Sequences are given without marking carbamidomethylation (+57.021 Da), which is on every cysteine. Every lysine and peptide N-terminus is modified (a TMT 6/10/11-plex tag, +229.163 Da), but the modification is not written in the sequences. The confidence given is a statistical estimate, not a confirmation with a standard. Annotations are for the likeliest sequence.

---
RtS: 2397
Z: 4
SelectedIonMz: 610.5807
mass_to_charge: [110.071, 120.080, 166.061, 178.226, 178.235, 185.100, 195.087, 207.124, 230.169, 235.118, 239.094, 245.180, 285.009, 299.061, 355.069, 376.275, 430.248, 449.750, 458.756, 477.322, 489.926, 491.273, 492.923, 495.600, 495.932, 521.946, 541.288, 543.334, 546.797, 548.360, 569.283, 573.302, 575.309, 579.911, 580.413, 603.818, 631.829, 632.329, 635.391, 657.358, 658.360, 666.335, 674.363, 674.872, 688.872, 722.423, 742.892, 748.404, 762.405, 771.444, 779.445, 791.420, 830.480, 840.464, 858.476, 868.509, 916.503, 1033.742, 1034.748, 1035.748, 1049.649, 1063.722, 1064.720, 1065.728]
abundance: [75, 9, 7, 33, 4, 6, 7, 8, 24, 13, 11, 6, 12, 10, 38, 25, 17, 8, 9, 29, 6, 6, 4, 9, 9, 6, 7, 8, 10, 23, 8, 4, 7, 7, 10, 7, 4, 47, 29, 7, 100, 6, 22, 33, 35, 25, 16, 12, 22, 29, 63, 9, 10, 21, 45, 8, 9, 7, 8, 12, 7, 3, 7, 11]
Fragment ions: {"376.275": "y1", "477.322": "y2", "548.360": "y3", "635.391": "y4", "722.423": "y5", "779.445": "y6", "916.503": "y7", "458.756": "y7^2+", "674.363": "y12^2+", "742.892": "y13^2+", "495.600": "y13^3+", "791.420": "y14^2+", "430.248": "b2", "543.334": "b3", "658.360": "b4", "771.444": "b5", "858.476": "b6", "546.797": "b8^2+", "575.309": "b9^2+", "603.818": "b10^2+", "632.329": "b11^2+", "688.872": "b12^2+", "762.405": "b13^2+", "573.302": "b15^3+", "449.750": "y7-H2O^2+", "840.464": "b6-H2O", "830.480": "a6", "195.087": "int HG", "207.124": "int PH-CO", "235.118": "int PH", "110.071": "imm. H", "120.080": "imm. F", "230.169": "whole tag", "495.932": "y13^3+ isotope"}
ID: AELDLSPHGGGLFHGSSATK - 0.99
Mods: only the fixed ones; Molecular formula: C102[13C]8H173N27[15N]2O33; Error: -0.9 ppm

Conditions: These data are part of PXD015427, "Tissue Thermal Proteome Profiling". Taxonomy: Rattus norvegicus. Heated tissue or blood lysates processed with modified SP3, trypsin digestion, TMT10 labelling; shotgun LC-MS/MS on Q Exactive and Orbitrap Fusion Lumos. The digesting enzyme was trypsin. Ion dissociation was performed by HCD.